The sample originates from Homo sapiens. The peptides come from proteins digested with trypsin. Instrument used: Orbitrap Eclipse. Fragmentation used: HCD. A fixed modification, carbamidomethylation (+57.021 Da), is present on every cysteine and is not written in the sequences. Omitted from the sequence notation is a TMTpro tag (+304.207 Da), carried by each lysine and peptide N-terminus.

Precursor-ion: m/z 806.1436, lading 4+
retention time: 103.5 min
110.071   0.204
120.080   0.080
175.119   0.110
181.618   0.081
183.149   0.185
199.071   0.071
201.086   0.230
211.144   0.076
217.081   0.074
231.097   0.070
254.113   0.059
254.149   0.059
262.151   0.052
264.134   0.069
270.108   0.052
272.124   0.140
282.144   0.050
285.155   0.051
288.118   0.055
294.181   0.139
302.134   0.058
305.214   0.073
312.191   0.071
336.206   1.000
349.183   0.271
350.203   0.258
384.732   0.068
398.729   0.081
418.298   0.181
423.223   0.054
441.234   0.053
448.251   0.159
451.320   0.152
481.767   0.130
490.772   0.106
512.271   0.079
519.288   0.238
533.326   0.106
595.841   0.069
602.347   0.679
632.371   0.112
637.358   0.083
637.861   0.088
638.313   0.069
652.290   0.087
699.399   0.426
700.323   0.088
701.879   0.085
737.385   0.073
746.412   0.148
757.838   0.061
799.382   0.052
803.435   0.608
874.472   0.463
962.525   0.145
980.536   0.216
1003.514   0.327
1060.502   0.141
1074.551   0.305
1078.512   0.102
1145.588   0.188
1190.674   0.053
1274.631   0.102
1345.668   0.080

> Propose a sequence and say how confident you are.
LDS(ph)PPPSPITEASEAAEAAEAGNLAVSSR
P(correct): 0.99

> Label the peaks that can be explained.
y1 175.119
y2 262.151
y3 349.183
y4 448.251
y5 519.288
y6 632.371
y7 746.412
y8 803.435
y9 874.472
y10 1003.514
y11 1074.551
y12 1145.588
y13 1274.631
y14 1345.668
b1 418.298
b2 533.326
b3 700.323
b7 1078.512
b3-98 602.347
b4-98 699.399
b7-98 980.536
b7-18 1060.502
b9-98 1190.674
internal PI-28 183.149
internal SE-18 199.071
internal EA 201.086
internal PI 211.144
internal SE 217.081
internal TE 231.097
internal EAA-18 254.113
internal PPS-18 264.134
internal EAS-18 270.108
internal EAA 272.124
internal PPS 282.144
internal GNL 285.155
internal EAS 288.118
internal PIT-18 294.181
internal TEA 302.134
internal PIT 312.191
internal PITE 441.234
internal PITEA 512.271
cleaved tag 305.214